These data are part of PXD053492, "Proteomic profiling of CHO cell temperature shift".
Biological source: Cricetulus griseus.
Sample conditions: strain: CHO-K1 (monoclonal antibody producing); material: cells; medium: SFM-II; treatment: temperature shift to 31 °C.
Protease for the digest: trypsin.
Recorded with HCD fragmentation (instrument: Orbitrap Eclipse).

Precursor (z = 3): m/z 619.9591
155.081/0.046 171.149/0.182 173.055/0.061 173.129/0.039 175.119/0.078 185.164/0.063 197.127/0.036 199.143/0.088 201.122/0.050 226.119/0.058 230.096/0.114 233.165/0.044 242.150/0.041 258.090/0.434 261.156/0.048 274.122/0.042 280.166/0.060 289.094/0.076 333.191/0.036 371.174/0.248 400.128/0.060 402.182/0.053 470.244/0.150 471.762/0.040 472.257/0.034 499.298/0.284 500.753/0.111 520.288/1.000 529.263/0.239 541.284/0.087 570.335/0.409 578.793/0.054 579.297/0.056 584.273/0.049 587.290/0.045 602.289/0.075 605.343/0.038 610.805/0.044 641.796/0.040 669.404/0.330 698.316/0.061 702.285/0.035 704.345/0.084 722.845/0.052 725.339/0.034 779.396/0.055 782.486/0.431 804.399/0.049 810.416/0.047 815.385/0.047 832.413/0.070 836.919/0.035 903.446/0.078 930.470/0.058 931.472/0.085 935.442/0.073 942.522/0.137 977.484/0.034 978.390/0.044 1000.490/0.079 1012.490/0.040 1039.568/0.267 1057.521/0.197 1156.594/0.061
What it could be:
  GDQC(cam)QLVGPAQSFHWK (very strong, 99%)
Mods: carbamidomethylation on C4; Theoretical neutral mass: 1856.8628 Da; Error: -3.9 ppm; Explained intensity: 20%; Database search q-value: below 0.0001; Protein: Plectin (LOC113834516, A0A8C2MMF7); Order not fixed by the main ion series: G1-D2, C4-L6, S12-F13, W15-K16
Ions assigned: 333.191 -> y2; 470.244 -> y3; 704.345 -> y5; 832.413 -> y6; 903.446 -> y7; 1000.490 -> y8; 500.753 -> y8²⁺; 1057.521 -> y9; 529.263 -> y9²⁺; 1156.594 -> y10; 578.793 -> y10²⁺; 779.396 -> y13²⁺; 173.055 -> b2; 702.285 -> b6; 815.385 -> y6-NH3; 579.297 -> y10²⁺ M+1
Looks chimeric with: VVPC(cam)LVAPVAGR (2+, m/z 619.35): 175.119 -> y1; 199.143 -> b2; 499.298 -> y5; 570.335 -> y6; 669.404 -> y7; 782.486 -> y8; 942.522 -> y9; 1039.568 -> y10